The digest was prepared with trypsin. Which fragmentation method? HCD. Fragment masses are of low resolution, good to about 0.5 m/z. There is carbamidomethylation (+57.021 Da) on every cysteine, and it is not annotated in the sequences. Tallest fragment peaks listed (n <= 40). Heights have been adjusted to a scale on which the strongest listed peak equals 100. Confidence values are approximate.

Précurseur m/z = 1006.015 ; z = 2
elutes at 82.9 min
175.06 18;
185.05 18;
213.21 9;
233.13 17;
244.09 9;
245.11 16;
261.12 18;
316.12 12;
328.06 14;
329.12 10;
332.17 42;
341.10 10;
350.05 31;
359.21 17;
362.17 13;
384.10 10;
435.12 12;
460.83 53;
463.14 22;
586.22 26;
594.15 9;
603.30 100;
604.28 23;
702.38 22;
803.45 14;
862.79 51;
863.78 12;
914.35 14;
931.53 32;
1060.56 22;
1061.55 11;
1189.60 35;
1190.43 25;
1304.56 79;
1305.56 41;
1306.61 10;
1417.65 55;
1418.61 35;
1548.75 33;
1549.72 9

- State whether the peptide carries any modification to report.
  No modification to report.

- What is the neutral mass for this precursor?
  The calculation (m/z − 1.00728) × 2 returns 2010.015 Da.

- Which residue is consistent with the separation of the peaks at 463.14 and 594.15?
  Delta = 131.01; match: methionine (M) (residue mass 131.04).

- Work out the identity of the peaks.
  y3 (359.21), y5 (603.30), y6 (702.38), y7 (803.45), y8 (931.53), y9 (1060.56), y10 (1189.60), y11 (1304.56), y12 (1417.65), y13 (1548.75), b3 (350.05), b4 (463.14), b5 (594.15), y3-18 (341.10), b2-18 (185.05), b3-18 (332.17), a4 (435.12), y1 or a2 (175.06), y5-17 or y10-18^2 (586.22), y5 isotope (604.28), y9 isotope (1061.55), y10 isotope (1190.43), y11 isotope (1305.56), y12 isotope (1418.61), y13 isotope (1549.72)

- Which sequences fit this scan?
  TTFLMIDEEQTVPFALR
Conf.: confident, 99%
Lower-ranked matches: -

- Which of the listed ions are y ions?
  y3, y5, y6, y7, y8, y9, y10, y11, y12 and y13.

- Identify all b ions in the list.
  b3, b4 and b5.

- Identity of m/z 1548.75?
  What appears at m/z 1548.75 is y13, namely the last 13 residues (MIDEEQTVPFALR), charge 1+.